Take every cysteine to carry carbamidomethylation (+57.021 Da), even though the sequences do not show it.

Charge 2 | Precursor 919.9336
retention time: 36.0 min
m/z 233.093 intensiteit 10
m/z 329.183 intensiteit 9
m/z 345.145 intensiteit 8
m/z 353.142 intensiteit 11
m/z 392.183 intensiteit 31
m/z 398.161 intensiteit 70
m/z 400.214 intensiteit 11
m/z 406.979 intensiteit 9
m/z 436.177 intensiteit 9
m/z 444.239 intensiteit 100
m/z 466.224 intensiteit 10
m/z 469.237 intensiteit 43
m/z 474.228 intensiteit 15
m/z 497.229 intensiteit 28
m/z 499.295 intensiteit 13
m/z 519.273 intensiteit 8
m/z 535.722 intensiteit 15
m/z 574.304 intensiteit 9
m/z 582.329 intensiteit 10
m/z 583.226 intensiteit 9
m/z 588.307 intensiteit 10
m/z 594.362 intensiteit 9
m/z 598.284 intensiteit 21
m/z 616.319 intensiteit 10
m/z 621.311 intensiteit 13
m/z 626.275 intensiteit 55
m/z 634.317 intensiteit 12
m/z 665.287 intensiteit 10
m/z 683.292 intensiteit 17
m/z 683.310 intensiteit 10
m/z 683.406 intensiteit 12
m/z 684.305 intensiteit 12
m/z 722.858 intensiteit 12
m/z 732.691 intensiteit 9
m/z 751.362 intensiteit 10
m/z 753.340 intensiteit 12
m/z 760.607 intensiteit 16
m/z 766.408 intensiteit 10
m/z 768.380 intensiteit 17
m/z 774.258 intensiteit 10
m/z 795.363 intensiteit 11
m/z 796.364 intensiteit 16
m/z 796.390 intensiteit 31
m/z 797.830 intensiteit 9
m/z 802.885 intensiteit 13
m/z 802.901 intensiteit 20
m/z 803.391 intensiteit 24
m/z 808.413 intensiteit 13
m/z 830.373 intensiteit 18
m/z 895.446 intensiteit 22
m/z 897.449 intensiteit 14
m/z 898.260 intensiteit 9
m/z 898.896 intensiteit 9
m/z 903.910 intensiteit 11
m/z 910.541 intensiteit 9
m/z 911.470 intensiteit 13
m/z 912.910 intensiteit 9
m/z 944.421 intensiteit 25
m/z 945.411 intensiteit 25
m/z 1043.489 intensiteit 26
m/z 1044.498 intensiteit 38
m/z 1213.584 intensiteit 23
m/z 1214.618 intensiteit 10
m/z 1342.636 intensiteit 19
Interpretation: AYYVEGIVNEEQPEAK
Confidence: 99%
Close rivals: none close
Formula: C82H123N19O29 | Precursor mass error: -11.3 ppm | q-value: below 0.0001 | Observed mass: 1837.853 Da | Stretches of unproven order: A1-Y2, E10-Q12, P13-K16
Labelled peaks:
  329.183 y3-H2O
  398.161 b3
  444.239 y4
  469.237 a4
  497.229 b4
  598.284 y11-H2O++
  626.275 b5
  665.287 b6-H2O
  683.292 b6
  684.305 y6-NH3
  768.380 a7
  796.390 b7
  802.885 y14++
  803.391 y14++ iso1
  830.373 y7
  895.446 b8
  944.421 y8
  1043.489 y9
  1213.584 y11
  1342.636 y12

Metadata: Experimental condition: organism: Macaca fascicularis; material: sperm. Protein cleavage by trypsin. Mass spectrometer used: timsTOF Pro.